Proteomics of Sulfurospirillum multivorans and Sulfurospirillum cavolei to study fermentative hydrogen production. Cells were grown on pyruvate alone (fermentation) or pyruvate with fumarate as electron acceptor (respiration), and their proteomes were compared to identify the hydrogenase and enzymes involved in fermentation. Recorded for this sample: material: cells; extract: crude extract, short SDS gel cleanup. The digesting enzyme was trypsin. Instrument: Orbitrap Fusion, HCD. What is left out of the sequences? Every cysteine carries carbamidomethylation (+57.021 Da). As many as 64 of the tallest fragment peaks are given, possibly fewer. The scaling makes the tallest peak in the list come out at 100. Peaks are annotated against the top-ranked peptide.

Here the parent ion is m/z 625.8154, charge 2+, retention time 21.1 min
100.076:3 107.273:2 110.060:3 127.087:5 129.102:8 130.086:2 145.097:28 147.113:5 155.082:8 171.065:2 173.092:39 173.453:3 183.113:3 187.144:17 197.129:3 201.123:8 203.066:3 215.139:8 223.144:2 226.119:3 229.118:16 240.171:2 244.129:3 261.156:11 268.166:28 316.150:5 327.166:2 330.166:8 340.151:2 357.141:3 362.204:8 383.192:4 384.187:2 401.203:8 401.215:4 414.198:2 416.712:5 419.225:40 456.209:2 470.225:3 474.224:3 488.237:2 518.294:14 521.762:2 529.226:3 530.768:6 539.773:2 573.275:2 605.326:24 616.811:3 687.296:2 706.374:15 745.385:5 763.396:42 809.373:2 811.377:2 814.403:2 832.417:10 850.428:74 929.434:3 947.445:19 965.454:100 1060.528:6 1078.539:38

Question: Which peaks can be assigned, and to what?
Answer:
y1+: 147.113
y2+: 261.156
y3+: 362.204
y4+: 419.225
y5+: 518.294
y6+: 605.326
y7+: 706.374
y8+: 763.396
y9+: 850.428
y10+: 965.454
y11+: 1078.539
y11++: 539.773
b2+: 173.092
b4+: 401.203
b5+: 488.237
y1-H2O+: 129.102
y1-NH3+: 130.086
y2-NH3+: 244.129
y4-H2O+: 401.215
y8-H2O+: 745.385
y9-H2O++: 416.712
y10-H2O+: 947.445
y10-H2O++: 474.224
y11-H2O+: 1060.528
y11-H2O++: 530.768
b2-H2O+: 155.082
b3-H2O+: 268.166
b4-H2O+: 383.192
b5-H2O+: 470.225
b9-H2O+: 814.403
a2+: 145.097
precursor-H2O++: 616.811
internal-TL-CO: 187.144
internal-TL-H2O: 197.129
internal-LD-CO: 201.123
internal-DS: 203.066
internal-TL: 215.139
internal-LD: 229.118
internal-LDS: 316.150
internal-TLD: 330.166

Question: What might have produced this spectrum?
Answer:
  ATLDSGTSVGTNK | very strong, 99%

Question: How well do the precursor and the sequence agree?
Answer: +1.0 ppm, based on a calculated m/z of 625.8148.

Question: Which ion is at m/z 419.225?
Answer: m/z 419.225 is due to y4+, that is, the last 4 residues (GTNK), charge 1+.

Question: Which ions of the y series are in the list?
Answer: y1, y2, y3, y4, y5, y6, y7, y8, y9, y10 and y11.

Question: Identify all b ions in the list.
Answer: b2, b4 and b5.